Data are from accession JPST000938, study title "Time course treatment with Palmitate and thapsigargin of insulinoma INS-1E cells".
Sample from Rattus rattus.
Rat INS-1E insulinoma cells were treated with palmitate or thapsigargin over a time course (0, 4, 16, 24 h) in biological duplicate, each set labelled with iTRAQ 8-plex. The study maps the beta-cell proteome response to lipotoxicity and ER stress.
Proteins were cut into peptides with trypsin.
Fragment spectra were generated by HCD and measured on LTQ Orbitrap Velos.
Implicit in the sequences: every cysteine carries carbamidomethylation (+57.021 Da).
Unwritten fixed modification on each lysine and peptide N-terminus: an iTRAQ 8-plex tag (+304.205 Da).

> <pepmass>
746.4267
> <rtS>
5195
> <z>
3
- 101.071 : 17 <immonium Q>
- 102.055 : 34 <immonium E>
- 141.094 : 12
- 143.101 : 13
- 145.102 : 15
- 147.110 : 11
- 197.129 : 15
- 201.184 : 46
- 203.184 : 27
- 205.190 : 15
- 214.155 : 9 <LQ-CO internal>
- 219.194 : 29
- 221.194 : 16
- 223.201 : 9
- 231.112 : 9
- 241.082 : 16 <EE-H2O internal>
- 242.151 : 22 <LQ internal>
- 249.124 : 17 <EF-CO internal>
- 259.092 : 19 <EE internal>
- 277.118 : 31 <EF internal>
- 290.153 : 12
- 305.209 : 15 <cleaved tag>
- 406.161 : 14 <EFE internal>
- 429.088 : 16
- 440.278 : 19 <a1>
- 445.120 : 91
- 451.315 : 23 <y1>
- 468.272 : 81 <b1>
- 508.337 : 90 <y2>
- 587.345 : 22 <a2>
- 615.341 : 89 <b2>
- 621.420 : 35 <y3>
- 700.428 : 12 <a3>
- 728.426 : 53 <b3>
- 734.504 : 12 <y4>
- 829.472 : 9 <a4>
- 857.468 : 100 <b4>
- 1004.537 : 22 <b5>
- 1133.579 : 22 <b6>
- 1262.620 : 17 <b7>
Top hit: YFIEFEELQLLGK
Probability correct: 99%
Elemental formula: C93[13C]14H165N21[15N]2O28
Precursor mass error: -1.0 ppm
Explained intensity: 70%
Cleavages seen: 11 of 12
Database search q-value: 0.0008
From protein: eIF-2-alpha kinase GCN2 (Eif2ak4, D4A7V9)
Observed mass: 2236.258 Da
Residues the ladder does not order: L8-Q9